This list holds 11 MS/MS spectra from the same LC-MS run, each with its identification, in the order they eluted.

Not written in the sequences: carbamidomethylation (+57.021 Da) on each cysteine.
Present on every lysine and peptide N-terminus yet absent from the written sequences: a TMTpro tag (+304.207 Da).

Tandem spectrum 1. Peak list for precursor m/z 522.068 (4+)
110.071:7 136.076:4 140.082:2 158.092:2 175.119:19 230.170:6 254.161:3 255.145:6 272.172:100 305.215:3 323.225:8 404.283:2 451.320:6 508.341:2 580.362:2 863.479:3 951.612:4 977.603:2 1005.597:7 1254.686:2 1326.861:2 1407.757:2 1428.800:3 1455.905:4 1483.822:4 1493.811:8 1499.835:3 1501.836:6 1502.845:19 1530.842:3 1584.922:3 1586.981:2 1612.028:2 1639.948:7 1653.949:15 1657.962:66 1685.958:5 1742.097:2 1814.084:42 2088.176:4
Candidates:
* VKDKVESDPR 99%
Elemental formula: C73[13C]21H160N18[15N]6O27
Theoretical neutral mass: 2084.2411 Da
Intensity explained: 47%
Protein match: Transcription elongation regulator 1 (Tcerg1, A0ABK0LU61)
Location: 828-837
Species: Rattus norvegicus
Peak identities: y_2+ (272.17), b_8+ (1814.08), y_1+ (175.12), y_2-NH3+ (255.15), b_3+ (951.61), tag ion (305.22), y_2-H2O+ (254.16), b_6+ (1612.03), b_1+ (404.28), y_1-NH3+ (158.09)

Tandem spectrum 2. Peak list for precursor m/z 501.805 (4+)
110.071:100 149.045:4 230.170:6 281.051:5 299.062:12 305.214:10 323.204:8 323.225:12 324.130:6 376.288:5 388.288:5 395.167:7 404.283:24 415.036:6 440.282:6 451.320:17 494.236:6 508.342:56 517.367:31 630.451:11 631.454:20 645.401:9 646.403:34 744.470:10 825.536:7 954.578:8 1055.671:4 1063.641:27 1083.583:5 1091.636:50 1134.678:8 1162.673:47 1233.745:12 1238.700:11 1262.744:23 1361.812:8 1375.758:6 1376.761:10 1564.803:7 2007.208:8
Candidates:
* VILHGEHAVVHGK 99%
Elemental formula: C79[13C]14H152N22[15N]4O22
Theoretical neutral mass: 2003.1926 Da
Intensity explained: 53%
Protein match: Mevalonate kinase (Mvk, P17256)
Location: 14-26
Species: Rattus norvegicus
Peak identities: H immonium (110.07), y_2+ (508.34), y_8-H2O+ (1162.67), b_2+ (517.37), b_1+ (404.28), y_1+ (451.32), b_3+ (630.45), y_4+ (744.47), tag ion (305.21), y_3+ (645.40), y_3++ (323.20), int(GEHA) (395.17), int(HGE) (324.13), a_1+ (376.29)

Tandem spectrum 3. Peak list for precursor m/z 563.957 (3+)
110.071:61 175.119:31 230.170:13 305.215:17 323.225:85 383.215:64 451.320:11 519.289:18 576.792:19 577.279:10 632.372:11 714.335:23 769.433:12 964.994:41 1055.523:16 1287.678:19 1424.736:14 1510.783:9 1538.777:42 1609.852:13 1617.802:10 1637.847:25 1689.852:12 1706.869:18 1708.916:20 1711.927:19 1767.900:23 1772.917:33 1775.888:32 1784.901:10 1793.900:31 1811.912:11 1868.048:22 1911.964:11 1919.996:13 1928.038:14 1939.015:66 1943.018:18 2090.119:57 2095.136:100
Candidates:
* EEQATLHLECR 90%
Elemental formula: C64[13C]7H117N19[15N]2O24S
Theoretical neutral mass: 1688.8477 Da
Intensity explained: 14%
Protein match: Ectopic P-granules 5 autophagy tethering factor (Epg5, A0A0G2JZ84)
Location: 1573-1583
Species: Rattus norvegicus
Peak identities: H immonium (110.07), y_1+ (175.12), y_5+ (714.34), tag ion (305.22), parent+ (1689.85), y_4+ (577.28)

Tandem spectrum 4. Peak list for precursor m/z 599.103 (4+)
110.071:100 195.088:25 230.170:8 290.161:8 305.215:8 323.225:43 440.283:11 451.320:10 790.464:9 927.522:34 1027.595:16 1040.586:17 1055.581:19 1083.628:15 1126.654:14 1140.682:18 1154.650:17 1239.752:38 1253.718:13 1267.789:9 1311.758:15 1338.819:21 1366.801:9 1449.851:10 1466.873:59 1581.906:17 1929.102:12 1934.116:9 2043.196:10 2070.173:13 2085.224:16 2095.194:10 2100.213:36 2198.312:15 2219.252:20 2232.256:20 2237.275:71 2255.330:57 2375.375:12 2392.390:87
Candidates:
* HGLSLDQVVLHRPGEK 90%
Elemental formula: C94[13C]14H179N27[15N]4O29
Theoretical neutral mass: 2392.3836 Da
Intensity explained: 43%
Protein match: Regulator of G-protein signaling 14 (Rgs14, O08773)
Location: 406-421
Species: Rattus norvegicus
Peak identities: H immonium (110.07), y_10+ (1466.87), y_8+ (1239.75), b_6+ (927.52), y_9+ (1338.82), b_7+ (1055.58), y_7+ (1140.68), b_8+ (1154.65), y_11+ (1581.91), y_6+ (1027.60), a_8+ (1126.65), b_9+ (1253.72), y_10-NH3+ (1449.85), y_1+ (451.32), b_10+ (1366.80), y_15-H2O+ (1934.12), tag ion (305.22)

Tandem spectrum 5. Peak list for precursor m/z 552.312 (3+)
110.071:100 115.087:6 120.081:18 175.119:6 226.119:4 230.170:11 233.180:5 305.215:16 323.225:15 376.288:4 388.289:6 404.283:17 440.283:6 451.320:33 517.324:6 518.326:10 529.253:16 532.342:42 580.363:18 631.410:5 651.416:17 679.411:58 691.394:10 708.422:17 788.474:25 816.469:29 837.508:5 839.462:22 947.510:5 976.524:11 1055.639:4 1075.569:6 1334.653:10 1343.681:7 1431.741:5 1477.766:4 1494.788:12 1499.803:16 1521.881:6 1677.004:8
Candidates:
* VQFHMQEK 99%
Elemental formula: C62[13C]14H121N15[15N]4O19S
Theoretical neutral mass: 1653.9158 Da
Intensity explained: 72%
Peak identities: H immonium (110.07), b_3+ (679.41), b_2+ (532.34), y_1+ (451.32), b_4+ (816.47), a_4+ (788.47), y_4+ (839.46), F immonium (120.08), y_2+ (580.36), y_3+ (708.42), a_3+ (651.42), b_1+ (404.28), tag ion (305.22), y_5+ (976.52), y_3-NH3+ (691.39), b_6+ (1075.57), b_5+ (947.51), a_1+ (376.29)

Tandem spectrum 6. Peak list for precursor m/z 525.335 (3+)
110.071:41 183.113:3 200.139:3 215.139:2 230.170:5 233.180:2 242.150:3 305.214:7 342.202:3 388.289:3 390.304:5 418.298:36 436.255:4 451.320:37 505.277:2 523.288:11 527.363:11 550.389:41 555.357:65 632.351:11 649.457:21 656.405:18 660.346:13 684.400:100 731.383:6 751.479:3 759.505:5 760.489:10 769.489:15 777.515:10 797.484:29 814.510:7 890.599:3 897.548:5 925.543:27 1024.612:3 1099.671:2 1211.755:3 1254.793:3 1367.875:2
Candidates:
* IHEIQVVK 99%
Elemental formula: C60[13C]14H126N14[15N]4O18
Theoretical neutral mass: 1572.9849 Da
Intensity explained: 85%
Protein match: Large ribosomal subunit protein bL19m (Mrpl19, A6IAH2)
Location: 171-178
Species: Rattus norvegicus
Peak identities: b_3+ (684.40), b_2+ (555.36), H immonium (110.07), y_2+ (550.39), y_1+ (451.32), b_1+ (418.30), b_4+ (797.48), b_5+ (925.54), y_3+ (649.46), a_3+ (656.41), a_4+ (769.49), a_2+ (527.36), y_4+ (777.52), y_4-NH3+ (760.49), tag ion (305.21), a_1+ (390.30), a_5+ (897.55), y_4-H2O+ (759.51), b_6+ (1024.61), int(IQ) (242.15), y_5+ (890.60)

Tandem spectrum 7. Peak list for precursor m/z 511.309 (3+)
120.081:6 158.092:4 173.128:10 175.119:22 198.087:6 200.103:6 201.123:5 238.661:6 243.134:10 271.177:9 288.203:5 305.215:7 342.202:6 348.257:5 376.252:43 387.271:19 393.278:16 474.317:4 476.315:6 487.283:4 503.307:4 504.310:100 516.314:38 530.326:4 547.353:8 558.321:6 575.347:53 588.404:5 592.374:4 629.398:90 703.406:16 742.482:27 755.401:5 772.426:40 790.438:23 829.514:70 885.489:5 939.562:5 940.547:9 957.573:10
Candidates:
* AQAQSILEVLR 99%
Elemental formula: C61[13C]7H119N17[15N]2O20
Theoretical neutral mass: 1530.9054 Da
Intensity explained: 91%
Peak identities: b_2+ (504.31), y_5+ (629.40), y_7+ (829.51), b_3+ (575.35), b_1+ (376.25), b_5-H2O+ (772.43), y_4+ (516.31), y_6+ (742.48), b_5+ (790.44), y_1+ (175.12), y_3+ (387.27), b_4+ (703.41), y_8+ (957.57), int(LE) (243.13), int(SI-CO) (173.13), y_2-NH3+ (271.18), y_8-NH3+ (940.55), a_3+ (547.35), tag ion (305.22), b_3-NH3+ (558.32), int(LEV) (342.20), int(QA) (200.10), a_2+ (476.32), int(SI) (201.12), a_1+ (348.26), y_2+ (288.20), y_8-H2O+ (939.56), b_2-NH3+ (487.28), y_1-NH3+ (158.09)

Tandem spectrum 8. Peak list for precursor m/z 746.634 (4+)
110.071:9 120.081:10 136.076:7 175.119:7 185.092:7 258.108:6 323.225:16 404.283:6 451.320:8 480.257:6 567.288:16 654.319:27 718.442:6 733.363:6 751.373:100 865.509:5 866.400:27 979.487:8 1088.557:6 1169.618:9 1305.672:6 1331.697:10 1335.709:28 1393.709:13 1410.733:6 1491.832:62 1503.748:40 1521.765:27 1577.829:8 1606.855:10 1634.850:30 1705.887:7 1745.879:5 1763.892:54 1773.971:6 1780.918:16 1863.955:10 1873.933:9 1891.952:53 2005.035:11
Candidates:
* ADAYFSPIHSQLEQLLDPSSFTGR 99%
Elemental formula: C128[13C]7H204N32[15N]2O42
Theoretical neutral mass: 2982.5048 Da
Intensity explained: 72%
Protein match: Adenylosuccinate lyase (Adsl, A6HSY1)
Location: 429-452
Species: Rattus norvegicus
Peak identities: y_7+ (751.37), b_13+ (1763.89), b_14+ (1891.95), b_11-H2O+ (1503.75), b_12+ (1634.85), b_11+ (1521.77), y_8+ (866.40), y_6+ (654.32), y_5+ (567.29), b_10+ (1393.71), b_15+ (2005.04), a_12+ (1606.86), a_14+ (1863.96), F immonium (120.08), H immonium (110.07), b_14-H2O+ (1873.93), b_8+ (1169.62), y_9+ (979.49), int(SP) (185.09), Y immonium (136.08), y_1+ (175.12), y_7-H2O+ (733.36), int(EQ) (258.11), y_4+ (480.26), b_13-H2O+ (1745.88)

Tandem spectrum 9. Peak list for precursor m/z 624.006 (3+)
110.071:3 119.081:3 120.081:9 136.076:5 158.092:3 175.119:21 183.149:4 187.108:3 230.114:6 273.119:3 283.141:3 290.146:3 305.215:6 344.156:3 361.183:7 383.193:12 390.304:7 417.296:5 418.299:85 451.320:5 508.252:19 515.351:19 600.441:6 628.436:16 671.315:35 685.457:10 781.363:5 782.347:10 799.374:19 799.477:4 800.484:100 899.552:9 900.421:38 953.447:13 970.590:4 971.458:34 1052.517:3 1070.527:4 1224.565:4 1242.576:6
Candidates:
* LPIGDVATQYFADR 99%
Elemental formula: C79[13C]7H133N19[15N]2O25
Theoretical neutral mass: 1868.9957 Da
Intensity explained: 95%
Peak identities: b_5+ (800.48), b_1+ (418.30), y_7+ (900.42), y_5+ (671.32), y_8+ (971.46), y_1+ (175.12), y_6+ (799.37), b_2+ (515.35), y_4+ (508.25), b_3+ (628.44), y_8-H2O+ (953.45), int(PIGD) (383.19), b_4+ (685.46), y_6-NH3+ (782.35), F immonium (120.08), b_6+ (899.55), y_3+ (361.18), a_1+ (390.30), int(TQ) (230.11), y_11+ (1242.58), tag ion (305.22), a_3+ (600.44), y_6-H2O+ (781.36), Y immonium (136.08), y_11-H2O+ (1224.57), y_9+ (1070.53), b_7+ (970.59), y_2+ (290.15), y_2-NH3+ (273.12), y_9-H2O+ (1052.52), y_3-NH3+ (344.16), y_1-NH3+ (158.09)

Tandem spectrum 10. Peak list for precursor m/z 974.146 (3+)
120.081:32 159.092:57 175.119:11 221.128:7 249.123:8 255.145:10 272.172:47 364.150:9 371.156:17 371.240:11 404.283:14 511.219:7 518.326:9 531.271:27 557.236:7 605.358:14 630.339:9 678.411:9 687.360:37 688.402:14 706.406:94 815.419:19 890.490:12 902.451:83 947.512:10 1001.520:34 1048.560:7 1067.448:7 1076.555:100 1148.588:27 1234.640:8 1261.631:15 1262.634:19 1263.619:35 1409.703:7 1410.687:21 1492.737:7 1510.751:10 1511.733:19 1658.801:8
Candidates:
* VNSTPSGEWFTFDFVSQGVCVPR 99%
Elemental formula: C126[13C]7H195N31[15N]2O39S
Theoretical neutral mass: 2919.4186 Da
Intensity explained: 98%
Protein match: Aspartate beta-hydroxylase domain-containing protein 2 (Asphd2, Q5HZW3)
Location: 194-216
Species: Rattus norvegicus
Peak identities: b_8+ (1076.56), b_4+ (706.41), y_8+ (902.45), W immonium (159.09), y_2+ (272.17), y_6+ (687.36), y_11+ (1263.62), y_9+ (1001.52), F immonium (120.08), y_10+ (1148.59), y_4+ (531.27), y_12+ (1410.69), y_7+ (815.42), b_9+ (1262.63), y_13+ (1511.73), int(PSGE) (371.16), b_1+ (404.28), b_3+ (605.36), b_4-H2O+ (688.40), b_6+ (890.49), y_1+ (175.12), y_3+ (371.24), b_7+ (947.51), y_2-NH3+ (255.15), b_11+ (1510.75), a_4+ (678.41), b_2+ (518.33), int(TFD) (364.15), y_5+ (630.34), a_9+ (1234.64), int(FT) (249.12), y_14+ (1658.80), int(FTFD) (511.22), int(PSGEW) (557.24), int(FT-CO) (221.13), b_11-H2O+ (1492.74), a_8+ (1048.56), b_10+ (1409.70)

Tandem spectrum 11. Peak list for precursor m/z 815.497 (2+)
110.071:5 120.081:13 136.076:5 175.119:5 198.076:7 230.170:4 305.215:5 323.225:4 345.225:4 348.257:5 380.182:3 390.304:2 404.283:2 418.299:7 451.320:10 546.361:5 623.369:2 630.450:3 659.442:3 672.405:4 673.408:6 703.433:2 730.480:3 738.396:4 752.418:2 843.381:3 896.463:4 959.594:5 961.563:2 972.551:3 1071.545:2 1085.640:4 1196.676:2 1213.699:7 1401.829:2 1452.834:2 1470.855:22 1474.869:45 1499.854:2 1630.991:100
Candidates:
* LQIALDVVEGIR 90%
Elemental formula: C67[13C]7H129N17[15N]2O21
Theoretical neutral mass: 1628.9786 Da
Intensity explained: 12%
Protein match: Dual serine/threonine and tyrosine protein kinase (Dstyk, Q6XUX2)
Location: 753-764
Species: Rattus norvegicus
Peak identities: b_1+ (418.30), y_1+ (175.12), tag ion (305.22), b_2+ (546.36), y_3+ (345.23), y_6+ (672.41), b_3+ (659.44), b_4+ (730.48), a_1+ (390.30)

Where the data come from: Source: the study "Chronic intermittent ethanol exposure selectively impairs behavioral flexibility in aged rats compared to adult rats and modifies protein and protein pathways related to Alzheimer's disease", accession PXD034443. The sample is from Rattus norvegicus. The sample: material: hippocampus; time: young adult (8 weeks old at start); tmt mix: ethanol gavage and water gavage rats; fraction: 9. Proteolysis: trypsin. The data come from Q Exactive HF.